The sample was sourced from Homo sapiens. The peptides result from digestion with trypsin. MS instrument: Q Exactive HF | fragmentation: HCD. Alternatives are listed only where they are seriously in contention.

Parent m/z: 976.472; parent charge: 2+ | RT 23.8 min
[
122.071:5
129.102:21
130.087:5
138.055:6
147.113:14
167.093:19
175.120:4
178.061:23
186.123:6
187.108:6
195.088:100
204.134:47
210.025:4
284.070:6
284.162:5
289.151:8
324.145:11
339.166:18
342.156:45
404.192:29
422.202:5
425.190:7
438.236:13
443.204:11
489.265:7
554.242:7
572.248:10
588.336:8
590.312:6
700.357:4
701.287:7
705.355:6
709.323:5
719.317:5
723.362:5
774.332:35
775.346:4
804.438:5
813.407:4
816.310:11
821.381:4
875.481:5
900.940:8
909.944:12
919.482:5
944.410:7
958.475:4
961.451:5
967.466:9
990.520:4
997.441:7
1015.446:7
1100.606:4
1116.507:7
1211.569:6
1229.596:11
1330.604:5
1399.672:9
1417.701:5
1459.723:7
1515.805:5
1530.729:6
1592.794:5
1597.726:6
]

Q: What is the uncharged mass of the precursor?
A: Result 1950.929 Da; calc: (m/z − 1.00728) × 2.

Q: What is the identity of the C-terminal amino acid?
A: Lysine, symbol K.

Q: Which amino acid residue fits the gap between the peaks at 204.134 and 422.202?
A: Spacing 218.068 -> tryptophan (W) with dioxidation, residue mass 218.069.

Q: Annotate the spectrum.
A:
147.113: y1
204.134: y2
422.202: y3
723.362: y6
195.088: b2
342.156: b3
443.204: b4
572.248: b5
701.287: b6
816.310: b7
944.410: b8
1015.446: b9
1116.507: b10
1229.596: b11
1330.604: b12
709.323: b13 2+
1530.729: b14
129.102: y1-H2O
130.087: y1-NH3
186.123: y2-H2O
187.108: y2-NH3
404.192: y3-H2O
705.355: y6-H2O
919.482: y8-H2O
990.520: y9-H2O
1592.794: y14-H2O
324.145: b3-H2O
425.190: b4-H2O
554.242: b5-H2O
997.441: b9-H2O
1211.569: b11-H2O
1399.672: b13-H2O
167.093: a2
967.466: parent-H2O 2+

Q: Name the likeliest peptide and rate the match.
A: GHFTEEDKATITSLW(diox)GK (0.90)